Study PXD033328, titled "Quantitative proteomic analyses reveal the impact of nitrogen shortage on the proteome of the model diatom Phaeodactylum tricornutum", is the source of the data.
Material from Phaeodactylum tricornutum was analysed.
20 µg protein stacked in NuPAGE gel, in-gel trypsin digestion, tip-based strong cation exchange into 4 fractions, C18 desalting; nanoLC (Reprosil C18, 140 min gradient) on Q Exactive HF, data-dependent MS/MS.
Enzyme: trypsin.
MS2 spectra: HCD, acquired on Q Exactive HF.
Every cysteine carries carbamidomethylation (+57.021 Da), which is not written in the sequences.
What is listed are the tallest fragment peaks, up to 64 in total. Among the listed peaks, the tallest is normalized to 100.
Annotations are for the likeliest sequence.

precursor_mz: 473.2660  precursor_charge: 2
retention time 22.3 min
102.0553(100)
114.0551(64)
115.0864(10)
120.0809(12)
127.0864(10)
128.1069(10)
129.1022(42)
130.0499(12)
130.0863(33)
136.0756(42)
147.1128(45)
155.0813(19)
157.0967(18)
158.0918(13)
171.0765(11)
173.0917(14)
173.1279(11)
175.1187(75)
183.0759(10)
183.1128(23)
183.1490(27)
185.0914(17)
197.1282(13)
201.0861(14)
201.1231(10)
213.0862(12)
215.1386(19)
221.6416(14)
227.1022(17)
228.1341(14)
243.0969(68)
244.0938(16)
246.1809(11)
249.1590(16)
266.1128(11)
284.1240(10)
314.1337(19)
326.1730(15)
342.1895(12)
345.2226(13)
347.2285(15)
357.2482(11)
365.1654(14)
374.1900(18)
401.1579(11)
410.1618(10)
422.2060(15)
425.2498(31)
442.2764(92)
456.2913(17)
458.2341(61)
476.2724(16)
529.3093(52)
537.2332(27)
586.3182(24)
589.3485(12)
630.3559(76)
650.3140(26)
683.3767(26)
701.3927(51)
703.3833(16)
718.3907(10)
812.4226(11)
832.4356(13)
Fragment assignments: y1 = 147.1128; y2 = 246.1809; y3 = 347.2285; y4 = 476.2724; y5 = 589.3485; y6 = 718.3907; y7 = 832.4356; b2 = 228.1341; y1-H2O = 129.1022; y1-NH3 = 130.0863; immonium E = 102.0553
Assignment: LNELETVK (0.90)
Mods: none
Precursor error: -0.4 ppm
Share of listed intensity explained: 20%
Precursor neutral mass: 944.517 Da
Residues whose order the peaks leave open: none